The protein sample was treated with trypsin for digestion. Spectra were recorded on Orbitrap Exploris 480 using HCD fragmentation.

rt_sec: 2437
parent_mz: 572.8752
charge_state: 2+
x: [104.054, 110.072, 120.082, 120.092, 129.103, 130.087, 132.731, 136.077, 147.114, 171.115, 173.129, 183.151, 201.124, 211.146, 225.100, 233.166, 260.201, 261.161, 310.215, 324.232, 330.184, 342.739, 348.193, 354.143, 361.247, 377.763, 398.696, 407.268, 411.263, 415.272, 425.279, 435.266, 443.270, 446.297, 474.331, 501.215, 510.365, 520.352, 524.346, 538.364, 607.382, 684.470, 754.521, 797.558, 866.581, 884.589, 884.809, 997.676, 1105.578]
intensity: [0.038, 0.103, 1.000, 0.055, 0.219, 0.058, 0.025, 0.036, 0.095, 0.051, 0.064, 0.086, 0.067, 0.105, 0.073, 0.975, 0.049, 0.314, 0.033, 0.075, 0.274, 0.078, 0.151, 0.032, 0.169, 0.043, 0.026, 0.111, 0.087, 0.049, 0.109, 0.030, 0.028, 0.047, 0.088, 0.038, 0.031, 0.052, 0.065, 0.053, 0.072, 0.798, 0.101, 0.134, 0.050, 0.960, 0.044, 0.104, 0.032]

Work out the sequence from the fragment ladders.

The neutral mass is 1143.736 Da for the 2+ precursor at m/z 572.8752.

Start at 19.018 (water plus a proton) and follow the y series from the C-terminus:
y1 147.114: +128.096 = K
y2 260.201: +113.087 = L/I
y3 361.247: +101.046 = T
y4 474.331: +113.084 = L/I
y6 684.470: +210.139 = perhaps L/I + P (order unknown)
y7 797.558: +113.088 = L/I
y8 884.589: +87.031 = S
y9 997.676: +113.087 = L/I
Whole peptide (MH+) minus the last y ion: 147.07 = F

b ladder, read from the N-terminal end, beginning with a proton (1.007):
b2 261.161: +260.154 = perhaps F + L/I (order unknown)
b3 348.193: +87.032 = S

What the steps support is FLSL(210.139 Da)LTLK; they leave the rest open. I and L are not distinguished.

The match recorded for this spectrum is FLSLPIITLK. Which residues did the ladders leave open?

Gap 210.139 -> PI (210.137)
Peptide mass: 1143.727 Da (calculated).

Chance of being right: 0.99
Fragment ions:
imm F 120.082
a(2) 233.166
y(8) 884.589
y(6) 684.470
b(2) 261.161
b(3)-H2O 330.184
y(1)-H2O 129.103
y(3) 361.247
b(3) 348.193
y(7) 797.558
internal PIIT 425.279
internal LP 211.146
y(9) 997.676
y(1) 147.114
y(4) 474.331
internal LSLP 411.263
internal LP-CO 183.151
y(6)++ 342.739
internal LPI 324.232
internal LS 201.124
internal LS-CO 173.129
y(1)-NH3 130.087
internal PIITL 538.364
y(8)-H2O 866.581
y(2) 260.201
b(4)-H2O 443.270